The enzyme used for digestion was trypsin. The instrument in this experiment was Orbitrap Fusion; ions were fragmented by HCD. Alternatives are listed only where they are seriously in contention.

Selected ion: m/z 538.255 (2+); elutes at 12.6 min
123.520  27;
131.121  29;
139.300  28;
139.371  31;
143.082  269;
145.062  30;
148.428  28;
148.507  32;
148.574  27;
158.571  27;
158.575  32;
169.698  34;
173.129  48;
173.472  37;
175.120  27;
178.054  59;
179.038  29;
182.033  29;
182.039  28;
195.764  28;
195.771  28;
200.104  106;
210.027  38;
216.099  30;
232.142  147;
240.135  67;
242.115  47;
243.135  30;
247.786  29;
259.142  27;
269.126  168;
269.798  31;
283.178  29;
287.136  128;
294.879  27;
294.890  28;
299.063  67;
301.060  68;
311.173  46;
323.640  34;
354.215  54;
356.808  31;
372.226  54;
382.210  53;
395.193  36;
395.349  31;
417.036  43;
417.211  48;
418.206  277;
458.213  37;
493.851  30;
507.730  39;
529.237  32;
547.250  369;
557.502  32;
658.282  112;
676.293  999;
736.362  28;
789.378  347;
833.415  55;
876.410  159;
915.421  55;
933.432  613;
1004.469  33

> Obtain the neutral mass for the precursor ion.
Neutral mass: 1074.495 Da; formula: (m/z − 1.00728) × 2.

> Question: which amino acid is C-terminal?
Arginine (R).

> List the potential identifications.
AAGSIEEGEGR (near certain)

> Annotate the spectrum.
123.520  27 ?;
131.121  29 ?;
139.300  28 ?;
139.371  31 ?;
143.082  269 b2;
145.062  30 internal-GS;
148.428  28 ?;
148.507  32 ?;
148.574  27 ?;
158.571  27 ?;
158.575  32 ?;
169.698  34 ?;
173.129  48 ?;
173.472  37 ?;
175.120  27 y1;
178.054  59 ?;
179.038  29 ?;
182.033  29 ?;
182.039  28 ?;
195.764  28 ?;
195.771  28 ?;
200.104  106 b3;
210.027  38 ?;
216.099  30 internal-AGS;
232.142  147 y2;
240.135  67 ?;
242.115  47 ?;
243.135  30 internal-IE;
247.786  29 ?;
259.142  27 a4;
269.126  168 b4-H2O;
269.798  31 ?;
283.178  29 ?;
287.136  128 b4;
294.879  27 ?;
294.890  28 ?;
299.063  67 ?;
301.060  68 ?;
311.173  46 ?;
323.640  34 ?;
354.215  54 ?;
356.808  31 ?;
372.226  54 ?;
382.210  53 b5-H2O;
395.193  36 y7²⁺;
395.349  31 ?;
417.036  43 ?;
417.211  48 ?;
418.206  277 y4;
458.213  37 y9-H2O²⁺;
493.851  30 ?;
507.730  39 ?;
529.237  32 y5-H2O;
547.250  369 y5;
557.502  32 ?;
658.282  112 y6-H2O;
676.293  999 y6;
736.362  28 ?;
789.378  347 y7;
833.415  55 ?;
876.410  159 y8;
915.421  55 y9-H2O;
933.432  613 y9;
1004.469  33 y10

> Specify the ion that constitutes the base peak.
Peak m/z 676.293 -> y6: the last 6 residues (EEGEGR), charge 1+.